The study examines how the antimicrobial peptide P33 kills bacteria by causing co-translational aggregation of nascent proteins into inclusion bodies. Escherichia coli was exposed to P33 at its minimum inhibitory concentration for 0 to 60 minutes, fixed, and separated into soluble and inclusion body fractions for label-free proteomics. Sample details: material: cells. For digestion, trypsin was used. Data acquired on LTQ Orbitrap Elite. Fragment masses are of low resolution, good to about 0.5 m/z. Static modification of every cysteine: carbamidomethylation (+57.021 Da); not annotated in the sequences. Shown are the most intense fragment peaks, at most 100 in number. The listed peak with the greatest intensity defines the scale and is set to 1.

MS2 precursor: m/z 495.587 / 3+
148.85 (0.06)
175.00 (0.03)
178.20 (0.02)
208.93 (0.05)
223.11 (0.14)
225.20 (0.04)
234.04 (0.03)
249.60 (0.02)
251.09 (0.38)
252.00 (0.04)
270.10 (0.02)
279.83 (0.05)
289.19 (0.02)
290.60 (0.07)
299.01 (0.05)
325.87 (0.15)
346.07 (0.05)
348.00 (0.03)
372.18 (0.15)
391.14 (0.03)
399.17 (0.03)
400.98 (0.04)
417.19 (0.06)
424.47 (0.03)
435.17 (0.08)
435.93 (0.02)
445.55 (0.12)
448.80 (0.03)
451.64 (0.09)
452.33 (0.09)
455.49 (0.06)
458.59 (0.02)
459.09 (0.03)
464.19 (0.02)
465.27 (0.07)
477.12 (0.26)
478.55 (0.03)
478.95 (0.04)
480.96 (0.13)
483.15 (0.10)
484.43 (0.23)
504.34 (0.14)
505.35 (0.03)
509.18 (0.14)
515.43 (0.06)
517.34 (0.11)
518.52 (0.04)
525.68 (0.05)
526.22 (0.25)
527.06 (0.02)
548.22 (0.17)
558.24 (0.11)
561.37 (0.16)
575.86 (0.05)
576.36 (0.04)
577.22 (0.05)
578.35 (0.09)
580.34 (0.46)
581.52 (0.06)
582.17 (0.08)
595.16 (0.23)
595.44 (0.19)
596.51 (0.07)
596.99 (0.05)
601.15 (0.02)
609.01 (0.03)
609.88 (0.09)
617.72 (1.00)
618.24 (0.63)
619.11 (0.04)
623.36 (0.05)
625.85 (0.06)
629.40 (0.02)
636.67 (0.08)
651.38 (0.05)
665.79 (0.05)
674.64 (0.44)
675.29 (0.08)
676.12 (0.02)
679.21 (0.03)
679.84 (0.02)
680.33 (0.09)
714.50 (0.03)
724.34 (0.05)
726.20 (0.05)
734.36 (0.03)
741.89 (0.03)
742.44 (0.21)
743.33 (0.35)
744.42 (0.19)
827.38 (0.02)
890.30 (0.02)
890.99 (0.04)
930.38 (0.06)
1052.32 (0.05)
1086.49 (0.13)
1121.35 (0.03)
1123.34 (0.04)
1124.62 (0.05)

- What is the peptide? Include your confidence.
  - HLLACFYYNKR, 99%

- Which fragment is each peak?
  175.00,y1
580.34,y4
743.33,y5
890.30,y6
445.55,y6^2+
561.37,y8^2+
617.72,y9^2+
674.64,y10^2+
251.09,b2
435.17,b4
595.16,b5
742.44,b6
223.11,a2
372.18,y5^2+ or b6^2+
581.52,y4 iso1
744.42,y5 iso1